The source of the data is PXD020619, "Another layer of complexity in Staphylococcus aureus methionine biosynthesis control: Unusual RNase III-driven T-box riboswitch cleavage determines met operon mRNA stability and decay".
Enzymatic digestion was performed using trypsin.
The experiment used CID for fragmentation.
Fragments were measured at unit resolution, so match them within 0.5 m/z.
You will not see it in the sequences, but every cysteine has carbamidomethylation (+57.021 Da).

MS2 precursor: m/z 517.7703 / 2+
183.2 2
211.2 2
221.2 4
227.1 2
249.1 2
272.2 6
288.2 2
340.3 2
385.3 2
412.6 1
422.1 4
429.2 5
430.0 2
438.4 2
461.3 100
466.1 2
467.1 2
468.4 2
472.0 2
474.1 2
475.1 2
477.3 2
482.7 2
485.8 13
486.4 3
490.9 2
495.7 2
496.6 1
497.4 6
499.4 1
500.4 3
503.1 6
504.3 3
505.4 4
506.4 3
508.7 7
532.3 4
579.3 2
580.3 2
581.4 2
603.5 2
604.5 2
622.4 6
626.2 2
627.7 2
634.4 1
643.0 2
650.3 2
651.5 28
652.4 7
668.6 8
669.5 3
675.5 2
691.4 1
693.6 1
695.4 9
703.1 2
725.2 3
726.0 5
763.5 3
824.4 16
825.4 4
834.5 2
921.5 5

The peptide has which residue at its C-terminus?
Arginine, i.e. R.

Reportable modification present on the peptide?
Modified: yes (oxidation on M5).

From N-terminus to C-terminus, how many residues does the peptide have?
8 residues long.

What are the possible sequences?
LPEYM(+15.99)IPR
Probability: 0.99

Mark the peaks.
y7(2+)	461.3
y6	824.4
y5	695.4
b4	503.1
y2	272.2
y7	921.5
y4	532.3
y6 13C	825.4
b6	763.5
b4 13C	504.3
y3	385.3
a2	183.2